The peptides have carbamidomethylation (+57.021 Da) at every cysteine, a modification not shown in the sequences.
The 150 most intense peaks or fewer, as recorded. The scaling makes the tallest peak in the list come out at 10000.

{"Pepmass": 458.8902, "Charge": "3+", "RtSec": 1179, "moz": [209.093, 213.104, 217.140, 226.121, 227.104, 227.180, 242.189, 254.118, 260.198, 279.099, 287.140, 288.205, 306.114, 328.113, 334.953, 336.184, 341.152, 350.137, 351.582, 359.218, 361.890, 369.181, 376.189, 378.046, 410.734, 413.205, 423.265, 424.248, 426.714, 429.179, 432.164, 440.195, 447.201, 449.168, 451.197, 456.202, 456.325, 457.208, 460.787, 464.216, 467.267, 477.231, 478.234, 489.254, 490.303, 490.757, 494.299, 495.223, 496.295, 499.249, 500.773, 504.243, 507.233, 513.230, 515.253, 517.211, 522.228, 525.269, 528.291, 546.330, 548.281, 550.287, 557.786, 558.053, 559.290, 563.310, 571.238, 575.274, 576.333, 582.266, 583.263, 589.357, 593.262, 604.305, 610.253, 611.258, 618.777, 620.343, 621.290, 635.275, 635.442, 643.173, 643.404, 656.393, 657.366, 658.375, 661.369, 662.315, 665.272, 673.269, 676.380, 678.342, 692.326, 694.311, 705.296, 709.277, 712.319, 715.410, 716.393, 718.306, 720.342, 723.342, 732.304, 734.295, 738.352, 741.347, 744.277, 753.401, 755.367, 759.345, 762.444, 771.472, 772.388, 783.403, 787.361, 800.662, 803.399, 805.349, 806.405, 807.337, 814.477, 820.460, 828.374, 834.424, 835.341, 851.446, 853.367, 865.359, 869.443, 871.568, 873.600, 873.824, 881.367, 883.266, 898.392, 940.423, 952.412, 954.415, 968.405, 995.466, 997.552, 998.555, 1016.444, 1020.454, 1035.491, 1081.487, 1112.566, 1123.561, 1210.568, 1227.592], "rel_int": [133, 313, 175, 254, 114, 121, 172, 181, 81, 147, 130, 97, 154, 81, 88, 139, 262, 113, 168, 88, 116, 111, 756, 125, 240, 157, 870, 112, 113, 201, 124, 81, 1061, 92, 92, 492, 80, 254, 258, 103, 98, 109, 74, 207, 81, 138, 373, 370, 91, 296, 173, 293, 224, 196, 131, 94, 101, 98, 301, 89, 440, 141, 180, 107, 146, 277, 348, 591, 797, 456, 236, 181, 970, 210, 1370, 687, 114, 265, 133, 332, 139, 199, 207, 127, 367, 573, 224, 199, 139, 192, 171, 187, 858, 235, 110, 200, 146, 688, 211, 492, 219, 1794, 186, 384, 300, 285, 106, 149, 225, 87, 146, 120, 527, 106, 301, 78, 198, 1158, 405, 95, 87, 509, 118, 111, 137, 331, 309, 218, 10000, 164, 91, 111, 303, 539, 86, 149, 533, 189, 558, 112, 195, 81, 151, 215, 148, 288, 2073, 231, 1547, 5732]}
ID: FDDKPDYAYLK - near certain
Modified residues: none
Precursor mass error: -1.1 ppm
Bonds covered: 9 of 10
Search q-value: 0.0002
Measured neutral mass: 1373.649 Da
Explained peaks: 242.189 (y2-H2O+); 260.198 (y2+); 279.099 (internal-DY); 350.137 (a3+); 423.265 (y3+); 426.714 (y7-NH3++); 490.757 (y8-NH3++); 494.299 (y4+); 504.243 (internal-KPDY); 548.281 (y9-NH3++); 610.253 (internal-PDYAY); 611.258 (internal-PDYAY 13C); 657.366 (y5+); 718.306 (b6+); 723.342 (internal-PDYAYL); 755.367 (y6-NH3+); 772.388 (y6+); 851.446 (y7-H2O+); 869.443 (y7+); 881.367 (b7+); 952.412 (b8+); 997.552 (y8+); 998.555 (y8+ 13C); 1112.566 (y9+); 1210.568 (y10-NH3+); 1227.592 (y10+)

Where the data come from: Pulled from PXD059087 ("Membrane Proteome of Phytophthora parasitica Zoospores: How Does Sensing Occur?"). Sample organism: Phytophthora nicotianae. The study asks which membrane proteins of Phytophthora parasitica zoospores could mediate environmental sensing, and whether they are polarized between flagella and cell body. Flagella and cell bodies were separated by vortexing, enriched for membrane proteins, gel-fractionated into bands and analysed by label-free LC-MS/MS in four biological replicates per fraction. The sample: material: zoospore flagella membrane fraction; time: zoospore stage; medium: V8 liquid medium, then 2% water agar for 7 days, zoospores released in water; extract: membrane-enriched (Mem-PER), SDS-PAGE gel band in-gel tryptic digest. Digestion of the proteins employed trypsin. Spectra from timsTOF Pro.